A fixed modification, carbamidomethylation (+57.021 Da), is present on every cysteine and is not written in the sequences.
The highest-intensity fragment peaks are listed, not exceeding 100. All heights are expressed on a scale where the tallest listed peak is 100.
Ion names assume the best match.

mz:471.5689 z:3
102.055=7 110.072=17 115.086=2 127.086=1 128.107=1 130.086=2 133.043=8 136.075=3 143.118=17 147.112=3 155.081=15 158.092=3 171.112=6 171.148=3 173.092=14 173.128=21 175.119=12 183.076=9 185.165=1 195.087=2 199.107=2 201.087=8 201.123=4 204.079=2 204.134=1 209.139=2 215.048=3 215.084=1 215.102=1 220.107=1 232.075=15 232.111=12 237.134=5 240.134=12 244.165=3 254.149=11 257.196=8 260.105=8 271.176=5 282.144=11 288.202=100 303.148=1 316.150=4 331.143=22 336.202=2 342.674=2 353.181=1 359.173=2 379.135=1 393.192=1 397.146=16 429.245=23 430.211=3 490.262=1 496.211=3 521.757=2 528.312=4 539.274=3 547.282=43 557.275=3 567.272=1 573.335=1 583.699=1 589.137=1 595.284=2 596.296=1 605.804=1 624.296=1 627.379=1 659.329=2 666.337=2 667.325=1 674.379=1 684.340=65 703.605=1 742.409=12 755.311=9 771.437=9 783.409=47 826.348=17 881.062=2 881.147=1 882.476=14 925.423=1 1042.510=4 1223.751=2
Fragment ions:
175.119	y(1)
288.202	y(2)
490.262	y(4)
547.282	y(5)
684.340	y(6)
342.674	y(6)++
783.409	y(7)
882.476	y(8)
1042.510	y(9)
521.757	y(9)++
557.275	y(10)++
201.087	b(2)
158.092	y(1)-NH3
271.176	y(2)-NH3
666.337	y(6)-H2O
183.076	b(2)-H2O
282.144	b(3)-H2O
353.181	b(4)-H2O
102.055	a(1)
173.092	a(2)
143.118	int. AV-CO
171.112	int. AV
195.087	int. HG
204.079	int. AC-CO
209.139	int. VH-CO
232.075	int. AC
232.111	int. CV-CO
237.134	int. VH
260.105	int. CV
331.143	int. VAC
336.202	int. VVH
359.173	int. CVV
397.146	int. HGSD
430.211	int. VACV
110.072	H immonium
133.043	C(cam) immonium
Best hit: EAVACVVHGSDLR (near certain, 99%)
Molecular formula: C58H97N19O20S; Error: -2.1 ppm; Explained intensity: 71%; Cleavages seen: 10 of 12; Source protein: Sodium/potassium-transporting ATPase subunit alpha (G4VGA5); Position in protein: 652-664; Organism: Schistosoma mansoni; Observed mass: 1411.685 Da; Order not shown by the fragments: E1-A2, S10-D11
Probable co-eluting peptide: SIDVVPGQK, charge 2, m/z 471.77; its peaks: y(1) 147.112, b(2) 201.123, b(3) 316.150, y(4) 429.245, y(5) 528.312, y(6) 627.379, y(7) 742.409

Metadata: Sample origin: Schistosoma mansoni. Sample conditions: material: esophageal fragment of adult worm; time: adult, 45 days after mouse infection. Proteins were subjected to digestion with trypsin. Instrument used: Q Exactive HF.